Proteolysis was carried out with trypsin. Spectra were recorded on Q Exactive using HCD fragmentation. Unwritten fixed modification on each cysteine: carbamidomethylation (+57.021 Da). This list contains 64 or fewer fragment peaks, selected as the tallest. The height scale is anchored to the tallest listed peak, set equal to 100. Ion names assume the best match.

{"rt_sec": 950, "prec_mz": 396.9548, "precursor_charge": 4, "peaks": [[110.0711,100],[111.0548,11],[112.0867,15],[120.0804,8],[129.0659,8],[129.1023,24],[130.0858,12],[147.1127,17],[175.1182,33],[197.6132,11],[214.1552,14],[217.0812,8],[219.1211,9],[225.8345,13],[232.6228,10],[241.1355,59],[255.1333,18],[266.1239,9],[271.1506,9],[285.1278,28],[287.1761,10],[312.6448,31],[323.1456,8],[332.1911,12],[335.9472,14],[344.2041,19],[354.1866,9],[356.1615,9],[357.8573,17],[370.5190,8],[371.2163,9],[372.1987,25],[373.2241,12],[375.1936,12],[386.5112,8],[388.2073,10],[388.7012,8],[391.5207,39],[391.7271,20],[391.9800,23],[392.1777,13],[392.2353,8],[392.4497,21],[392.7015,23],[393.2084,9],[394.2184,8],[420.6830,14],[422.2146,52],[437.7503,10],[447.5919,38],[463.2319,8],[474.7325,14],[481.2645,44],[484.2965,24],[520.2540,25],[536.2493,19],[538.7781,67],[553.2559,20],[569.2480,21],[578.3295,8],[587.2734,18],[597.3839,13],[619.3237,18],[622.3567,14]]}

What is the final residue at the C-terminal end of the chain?
R = arginine.

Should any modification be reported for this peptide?
No, none.

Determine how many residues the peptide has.
Length: 13 residues.

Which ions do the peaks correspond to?
ion	m/z
y1 +R	175.12
y6++	373.22
y7++ +E	437.75
y8++ +S	481.26
y9++ +D	538.78
b2 +RN	271.15
b3 +T	372.20
b4++ +H	255.13
b5++ +D	312.64
b6++ +S	356.16
b7++ +E	420.68
y4-NH3	484.30
y5-NH3	597.38
b3-H2O	354.19
a3	344.20
prec-H2O++++	392.45
prec-NH3++++	392.70
immonium H	110.07
immonium R-NH3	112.09

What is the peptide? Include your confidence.
RNTHDSEMLGLRR
Posterior probability: 0.99

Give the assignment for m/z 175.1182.
It is y1 at m/z 175.1182: the last residue (R), charge 1+.